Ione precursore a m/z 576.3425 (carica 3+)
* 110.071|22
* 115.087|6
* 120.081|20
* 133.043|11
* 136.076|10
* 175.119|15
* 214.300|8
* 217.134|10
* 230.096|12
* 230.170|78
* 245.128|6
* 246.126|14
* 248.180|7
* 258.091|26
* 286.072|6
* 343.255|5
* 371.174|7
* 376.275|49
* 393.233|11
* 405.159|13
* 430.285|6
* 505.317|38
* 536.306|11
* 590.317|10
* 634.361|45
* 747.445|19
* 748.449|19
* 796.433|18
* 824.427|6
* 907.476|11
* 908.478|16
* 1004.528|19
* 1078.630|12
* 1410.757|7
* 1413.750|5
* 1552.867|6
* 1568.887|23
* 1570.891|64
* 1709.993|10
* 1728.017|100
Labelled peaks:
376.28 → y1 +K[+229.1629]
536.31 → y2 +C[+57.0215]
1078.63 → b5
120.08 → imm F
133.04 → imm C(cam)
230.17 → tag ion
Candidates:
  [+229.1629]-TK[+229.1629]FENLC[+57.0215]K[+229.1629]	0.90
PTMs: a TMT 6/10/11-plex tag on the N-terminus, a TMT 6/10/11-plex tag on K2, carbamidomethylation on C7 and a TMT 6/10/11-plex tag on K8
Explained intensity: 23%
Cleavages seen: 3 of 7
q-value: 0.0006
Precursor neutral mass: 1726.006 Da
Order not fixed by the main ion series: T1-N5

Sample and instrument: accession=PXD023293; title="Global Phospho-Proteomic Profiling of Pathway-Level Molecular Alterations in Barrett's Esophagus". Origin (species): Homo sapiens. Experimental condition: material: esophageal biopsy; multiplexed: Barrett's esophagus, paired adjacent normal and non-Barrett's control biopsies. Peptides were produced with trypsin as the protease. Acquisition instrument: Q Exactive HF-X. Fragments with a clear isotope pattern were recalculated as singly charged ions.